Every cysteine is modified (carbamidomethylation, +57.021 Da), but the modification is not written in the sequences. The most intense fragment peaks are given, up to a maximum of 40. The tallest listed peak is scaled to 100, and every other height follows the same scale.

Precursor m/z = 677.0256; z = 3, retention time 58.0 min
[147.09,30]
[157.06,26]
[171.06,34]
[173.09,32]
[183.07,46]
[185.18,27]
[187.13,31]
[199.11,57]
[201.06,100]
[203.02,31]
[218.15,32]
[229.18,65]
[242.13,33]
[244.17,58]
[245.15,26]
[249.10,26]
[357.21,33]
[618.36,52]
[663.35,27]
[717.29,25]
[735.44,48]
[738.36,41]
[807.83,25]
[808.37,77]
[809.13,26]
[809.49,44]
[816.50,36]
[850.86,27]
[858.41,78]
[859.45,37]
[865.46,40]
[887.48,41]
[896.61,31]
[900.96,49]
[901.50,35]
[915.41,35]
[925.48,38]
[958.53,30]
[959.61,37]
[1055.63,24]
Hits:
1. IDANFDEAVTHVVSTVLKA, probability 0.90
PTMs: none; Monoisotopic mass: 2028.0528 Da; Mass error: +1.1 ppm; Cleavages seen: 8 of 18; Protein: Uncharacterized protein (Nmar_1601, A9A619); Residues the ladder does not order: F5-H11, S14-L17, K18-A19
Fragment annotation: 201.06 a2 | 218.15 y2 | 229.18 b2 | 618.36 y6 | 717.29 y7 | 808.37 y15^2 | 816.50 y8 | 865.46 y16^2 | 900.96 y17^2 | 958.53 y18^2

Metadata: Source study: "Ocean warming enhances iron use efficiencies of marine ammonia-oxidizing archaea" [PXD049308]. organism=Nitrosopumilus maritimus SCM1. Sample details: strain: SCM1; material: whole cells; medium: trace metal clean medium with 1 mM ammonia. Peptides were generated by digestion with trypsin. Instrument = Orbitrap Fusion. The fragment scans are low resolution (about ±0.5 m/z).